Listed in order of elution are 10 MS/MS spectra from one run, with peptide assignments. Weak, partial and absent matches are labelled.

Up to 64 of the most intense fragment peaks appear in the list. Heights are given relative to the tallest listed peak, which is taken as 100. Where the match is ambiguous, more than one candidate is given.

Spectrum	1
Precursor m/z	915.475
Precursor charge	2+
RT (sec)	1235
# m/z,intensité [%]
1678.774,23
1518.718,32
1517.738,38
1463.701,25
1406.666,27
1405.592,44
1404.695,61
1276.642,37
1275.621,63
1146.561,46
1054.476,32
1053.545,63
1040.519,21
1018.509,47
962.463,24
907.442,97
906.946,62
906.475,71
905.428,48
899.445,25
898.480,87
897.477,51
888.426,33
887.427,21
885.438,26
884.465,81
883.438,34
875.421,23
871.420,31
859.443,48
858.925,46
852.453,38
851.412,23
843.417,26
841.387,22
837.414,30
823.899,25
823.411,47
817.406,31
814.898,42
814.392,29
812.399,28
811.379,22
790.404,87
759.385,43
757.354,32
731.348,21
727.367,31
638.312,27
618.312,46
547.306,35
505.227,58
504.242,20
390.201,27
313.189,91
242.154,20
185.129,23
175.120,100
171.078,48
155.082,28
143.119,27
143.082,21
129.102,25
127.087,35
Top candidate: IAQLEEQLDNETK(+14.02)ER - uncertain; alternatively IAQLEEQLDNE(+14.02)TKER - outside chance; alternatively IAQLEEQLDNETKE(+14.02)R - outside chance
Positional isomers that this scan does not fully resolve.
Peak identities (first sequence): {"175.120": "y1", "185.129": "b2", "313.189": "b3", "638.312": "y10^2", "759.385": "y12^2", "790.404": "y6", "812.399": "b7", "814.392": "y13-H2O^2", "814.898": "y13-NH3^2", "823.411": "y13^2", "858.925": "y14^2", "887.427": "y7-H2O", "905.428": "y7", "906.475": "parent-H2O^2", "906.946": "parent-NH3^2", "907.442": "parent-NH3^2 isotope", "1018.509": "y8", "1040.519": "b9", "1146.561": "y9", "1275.621": "y10", "1517.738": "y12"}

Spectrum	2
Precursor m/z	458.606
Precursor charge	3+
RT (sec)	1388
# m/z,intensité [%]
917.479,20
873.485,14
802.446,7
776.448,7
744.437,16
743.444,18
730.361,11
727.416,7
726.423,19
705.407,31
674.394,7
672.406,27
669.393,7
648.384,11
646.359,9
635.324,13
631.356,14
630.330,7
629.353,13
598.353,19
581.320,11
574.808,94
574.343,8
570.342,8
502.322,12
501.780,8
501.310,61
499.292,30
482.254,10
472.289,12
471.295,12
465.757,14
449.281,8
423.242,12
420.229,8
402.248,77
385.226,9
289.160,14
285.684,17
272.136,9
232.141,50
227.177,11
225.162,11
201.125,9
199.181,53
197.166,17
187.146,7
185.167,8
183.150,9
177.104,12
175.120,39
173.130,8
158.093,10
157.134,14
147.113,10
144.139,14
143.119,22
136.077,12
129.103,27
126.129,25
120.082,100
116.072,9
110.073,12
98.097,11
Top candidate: VQK(+14.02)EVAGFVLNR - favoured; alternatively VQKE(+14.02)VAGFVLNR - outside chance
Positional isomers that this scan does not fully resolve.
Peak identities (first sequence): {"120.082": "immonium F", "158.093": "y1-NH3", "175.120": "y1", "272.136": "y2-NH3", "289.160": "y2", "385.226": "y3-NH3", "402.248": "y3", "471.295": "a4", "482.254": "b4-NH3", "499.292": "b4", "501.310": "y4", "581.320": "b5-NH3", "598.353": "b5", "629.353": "y11-NH3^2", "631.356": "y5-NH3", "648.384": "y5", "669.393": "b6", "705.407": "y6", "726.423": "b7", "776.448": "y7", "873.485": "b8"}

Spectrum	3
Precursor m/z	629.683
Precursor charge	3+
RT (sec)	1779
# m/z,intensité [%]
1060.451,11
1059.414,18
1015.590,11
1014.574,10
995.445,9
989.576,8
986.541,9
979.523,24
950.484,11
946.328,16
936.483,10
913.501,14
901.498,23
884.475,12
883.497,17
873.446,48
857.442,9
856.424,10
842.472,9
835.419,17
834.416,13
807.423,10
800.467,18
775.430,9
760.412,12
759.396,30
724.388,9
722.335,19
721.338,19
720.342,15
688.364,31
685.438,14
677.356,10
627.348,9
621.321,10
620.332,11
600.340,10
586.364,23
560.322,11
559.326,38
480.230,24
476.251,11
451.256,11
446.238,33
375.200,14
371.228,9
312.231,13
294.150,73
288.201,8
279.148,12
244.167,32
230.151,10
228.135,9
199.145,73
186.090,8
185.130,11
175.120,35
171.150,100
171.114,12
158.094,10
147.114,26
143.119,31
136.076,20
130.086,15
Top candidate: K(+14.02)TTLQVDTLNAELAAER - probable
PTMs: methylation on K1
Peak identities: {"158.094": "y1-NH3", "175.120": "y1", "244.167": "b2", "375.200": "y3", "446.238": "y4", "451.256": "b8^2", "559.326": "y5", "586.364": "b5", "600.340": "b11^2", "685.438": "b6", "688.364": "y6", "759.396": "y7", "800.467": "b7", "856.424": "y8-NH3", "873.446": "y8", "883.497": "b8-H2O", "884.475": "b8-NH3", "901.498": "b8", "986.541": "y9", "1014.574": "b9"}

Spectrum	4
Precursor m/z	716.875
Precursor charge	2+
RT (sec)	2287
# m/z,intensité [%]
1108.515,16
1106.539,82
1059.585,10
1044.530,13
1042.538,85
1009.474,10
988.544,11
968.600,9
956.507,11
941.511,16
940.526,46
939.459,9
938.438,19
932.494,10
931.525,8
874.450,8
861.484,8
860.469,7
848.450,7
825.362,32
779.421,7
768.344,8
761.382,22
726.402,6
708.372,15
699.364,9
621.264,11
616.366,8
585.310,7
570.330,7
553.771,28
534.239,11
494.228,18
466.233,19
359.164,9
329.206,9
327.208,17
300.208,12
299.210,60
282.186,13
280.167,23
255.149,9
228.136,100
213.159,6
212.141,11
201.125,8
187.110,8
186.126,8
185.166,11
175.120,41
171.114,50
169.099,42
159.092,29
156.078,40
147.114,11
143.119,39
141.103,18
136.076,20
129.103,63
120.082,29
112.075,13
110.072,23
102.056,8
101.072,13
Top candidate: AVGVPALGFSPM(+15.99)N(+0.98)R - favoured; alternatively AVGVPALGFSP(+15.99)MN(+0.98)R - outside chance
Positional isomers that this scan does not fully resolve.
Peak identities (first sequence): {"120.082": "immonium F", "143.119": "a2", "171.114": "b2", "175.120": "y1", "228.136": "b3", "299.210": "a4", "327.208": "b4", "534.239": "y4", "553.771": "y10^2", "621.264": "y5", "768.344": "y6", "825.362": "y7", "874.450": "y8-CH4SO", "938.438": "y8", "1009.474": "y9", "1042.538": "y10-CH4SO", "1106.539": "y10"}

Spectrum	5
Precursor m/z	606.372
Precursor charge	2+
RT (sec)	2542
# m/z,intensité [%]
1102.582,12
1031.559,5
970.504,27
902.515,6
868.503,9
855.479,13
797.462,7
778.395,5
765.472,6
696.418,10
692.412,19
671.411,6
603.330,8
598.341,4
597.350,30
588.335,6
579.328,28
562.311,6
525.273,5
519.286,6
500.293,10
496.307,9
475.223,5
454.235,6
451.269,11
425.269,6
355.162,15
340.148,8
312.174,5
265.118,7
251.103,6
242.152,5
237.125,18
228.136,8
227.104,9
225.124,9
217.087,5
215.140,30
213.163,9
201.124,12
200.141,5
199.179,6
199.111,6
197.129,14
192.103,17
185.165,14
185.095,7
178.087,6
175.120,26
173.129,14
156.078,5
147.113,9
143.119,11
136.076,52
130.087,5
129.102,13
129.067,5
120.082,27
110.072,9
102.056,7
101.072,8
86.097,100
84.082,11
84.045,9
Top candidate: VLPSIVN(+0.98)EVLK - uncertain
Peak identities: {"84.045": "immonium E-H2O", "84.082": "immonium K-NH3", "86.097": "immonium L/I", "102.056": "immonium E", "129.102": "y1-H2O", "130.087": "y1-NH3", "147.113": "y1", "185.165": "a2", "213.163": "b2", "500.293": "y9^2", "597.350": "parent-H2O^2", "603.330": "y5", "797.462": "y7-H2O", "902.515": "y8"}

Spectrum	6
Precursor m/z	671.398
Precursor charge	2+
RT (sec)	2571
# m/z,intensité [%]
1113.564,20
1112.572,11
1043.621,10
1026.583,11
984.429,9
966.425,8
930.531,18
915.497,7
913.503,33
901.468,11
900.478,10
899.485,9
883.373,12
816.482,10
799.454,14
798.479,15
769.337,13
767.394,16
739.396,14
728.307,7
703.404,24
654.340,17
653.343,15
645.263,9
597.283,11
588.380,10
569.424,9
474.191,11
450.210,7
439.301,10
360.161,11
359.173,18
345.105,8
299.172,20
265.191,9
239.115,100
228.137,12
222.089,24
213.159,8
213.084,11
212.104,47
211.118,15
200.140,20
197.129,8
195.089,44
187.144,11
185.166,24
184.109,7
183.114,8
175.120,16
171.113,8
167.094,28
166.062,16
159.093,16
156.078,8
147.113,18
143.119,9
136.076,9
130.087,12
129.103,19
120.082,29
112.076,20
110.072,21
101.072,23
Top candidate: unassigned

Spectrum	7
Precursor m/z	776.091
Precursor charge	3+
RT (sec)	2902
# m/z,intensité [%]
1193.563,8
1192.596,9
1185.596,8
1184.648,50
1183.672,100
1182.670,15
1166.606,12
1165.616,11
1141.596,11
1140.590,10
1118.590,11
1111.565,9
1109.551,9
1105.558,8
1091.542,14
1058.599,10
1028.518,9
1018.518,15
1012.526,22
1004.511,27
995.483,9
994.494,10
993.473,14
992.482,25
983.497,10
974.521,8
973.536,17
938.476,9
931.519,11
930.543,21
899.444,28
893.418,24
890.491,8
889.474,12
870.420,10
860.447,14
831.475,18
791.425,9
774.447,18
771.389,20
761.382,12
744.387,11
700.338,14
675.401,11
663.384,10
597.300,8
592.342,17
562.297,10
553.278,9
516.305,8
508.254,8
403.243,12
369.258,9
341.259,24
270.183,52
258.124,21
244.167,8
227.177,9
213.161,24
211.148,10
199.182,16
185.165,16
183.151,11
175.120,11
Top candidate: K(+14.02)FANSLVGVQQQLQAFNTYR - favoured
Peak identities: {"175.120": "y1", "270.183": "internal LVG", "553.278": "y4", "562.297": "b5", "700.338": "y5", "771.389": "y6", "774.447": "b7", "831.475": "b8", "899.444": "y7", "930.543": "b9", "974.521": "y17-H2O^2", "983.497": "y17^2", "994.494": "y8-H2O", "995.483": "y8-NH3", "1012.526": "y8", "1058.599": "b10", "1140.590": "y9", "1141.596": "y9 isotope"}

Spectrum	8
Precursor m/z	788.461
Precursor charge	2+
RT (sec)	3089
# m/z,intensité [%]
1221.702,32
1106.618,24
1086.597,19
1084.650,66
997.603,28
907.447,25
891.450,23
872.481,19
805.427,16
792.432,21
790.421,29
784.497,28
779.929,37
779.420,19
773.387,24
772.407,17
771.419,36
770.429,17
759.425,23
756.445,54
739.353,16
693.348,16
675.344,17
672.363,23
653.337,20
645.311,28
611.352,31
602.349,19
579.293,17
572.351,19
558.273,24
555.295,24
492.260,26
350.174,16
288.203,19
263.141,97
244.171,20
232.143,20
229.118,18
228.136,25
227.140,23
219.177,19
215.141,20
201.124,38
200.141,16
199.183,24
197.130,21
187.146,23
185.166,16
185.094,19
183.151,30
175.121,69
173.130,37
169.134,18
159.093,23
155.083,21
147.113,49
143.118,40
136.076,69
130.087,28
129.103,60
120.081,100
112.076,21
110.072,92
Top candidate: (+27.99)-VVQHSNVVINLIGR - favoured
Peak identities: {"110.072": "immonium H", "175.121": "y1", "227.140": "b2", "232.143": "y2", "492.260": "b4", "572.351": "y5", "579.293": "b5", "602.349": "y11-H2O^2", "611.352": "y11^2", "779.929": "parent-NH3^2", "784.497": "y7", "997.603": "y9", "1084.650": "y10", "1221.702": "y11"}

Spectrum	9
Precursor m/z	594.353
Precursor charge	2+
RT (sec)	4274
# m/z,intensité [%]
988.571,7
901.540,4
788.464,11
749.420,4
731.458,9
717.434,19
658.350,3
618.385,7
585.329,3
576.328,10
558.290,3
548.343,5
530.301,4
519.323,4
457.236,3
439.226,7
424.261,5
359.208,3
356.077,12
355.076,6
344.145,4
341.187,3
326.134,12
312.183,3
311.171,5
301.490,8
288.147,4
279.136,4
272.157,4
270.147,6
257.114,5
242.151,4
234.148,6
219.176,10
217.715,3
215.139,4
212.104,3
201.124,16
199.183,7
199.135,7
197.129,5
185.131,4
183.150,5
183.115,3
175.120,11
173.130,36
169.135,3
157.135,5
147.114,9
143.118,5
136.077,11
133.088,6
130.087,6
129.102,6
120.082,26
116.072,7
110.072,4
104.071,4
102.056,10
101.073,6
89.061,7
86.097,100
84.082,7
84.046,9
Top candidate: (+27.99)-VESLLVTAISK - probable
PTMs: formylation on the N-terminus
Peak identities: {"84.046": "immonium E-H2O", "84.082": "immonium K-NH3", "86.097": "immonium L/I", "102.056": "immonium E", "129.102": "y1-H2O", "130.087": "y1-NH3", "147.114": "y1", "234.148": "y2", "257.114": "b2", "326.134": "b3-H2O", "344.145": "b3", "439.226": "b4-H2O", "457.236": "b4", "519.323": "y5", "618.385": "y6", "731.458": "y7"}

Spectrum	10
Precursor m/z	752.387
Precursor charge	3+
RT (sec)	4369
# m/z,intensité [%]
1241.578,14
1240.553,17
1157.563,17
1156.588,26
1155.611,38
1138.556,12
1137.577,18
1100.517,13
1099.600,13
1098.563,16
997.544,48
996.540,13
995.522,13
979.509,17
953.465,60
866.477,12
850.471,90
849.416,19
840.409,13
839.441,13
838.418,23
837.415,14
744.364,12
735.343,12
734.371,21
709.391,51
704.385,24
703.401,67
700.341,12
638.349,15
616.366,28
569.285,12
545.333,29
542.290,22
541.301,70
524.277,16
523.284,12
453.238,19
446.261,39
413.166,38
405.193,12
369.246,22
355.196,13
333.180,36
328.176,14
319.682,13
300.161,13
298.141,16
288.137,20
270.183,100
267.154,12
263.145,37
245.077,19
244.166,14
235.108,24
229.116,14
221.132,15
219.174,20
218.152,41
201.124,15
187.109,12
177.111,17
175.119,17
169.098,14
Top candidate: (+27.99)-IKVGDPAEDFGTFFSAVIDAK - probable
PTMs: formylation on the N-terminus
Peak identities: {"169.098": "internal PA", "201.124": "y2-NH3", "218.152": "y2", "235.108": "internal FS", "245.077": "internal ED", "270.183": "b2", "298.141": "internal PAE", "319.682": "b6^2", "333.180": "y3", "355.196": "b7^2", "369.246": "b3", "413.166": "internal DPAE", "446.261": "y4", "523.284": "b5-H2O", "524.277": "b5-NH3", "541.301": "b5", "545.333": "y5", "616.366": "y6", "638.349": "b6", "700.341": "y13-H2O^2", "703.401": "y7", "709.391": "b7", "838.418": "b8", "849.416": "y16-NH3^2", "850.471": "y8", "953.465": "b9", "979.509": "y9-H2O", "997.544": "y9", "1098.563": "y10", "1100.517": "b10", "1137.577": "y11-H2O", "1155.611": "y11", "1157.563": "b11", "1241.578": "b12-NH3"}

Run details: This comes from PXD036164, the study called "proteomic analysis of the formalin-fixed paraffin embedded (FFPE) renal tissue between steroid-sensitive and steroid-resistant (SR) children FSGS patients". Sample source (organism): Homo sapiens. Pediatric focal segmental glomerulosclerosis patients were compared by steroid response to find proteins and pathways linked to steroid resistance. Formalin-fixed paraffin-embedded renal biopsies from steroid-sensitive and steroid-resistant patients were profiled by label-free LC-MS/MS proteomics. Experimental condition: material: kidney biopsy, formalin-fixed paraffin-embedded; clinical group: focal segmental glomerulosclerosis (children). The digesting enzyme was trypsin. MS instrument: Q Exactive HF | fragmentation: HCD.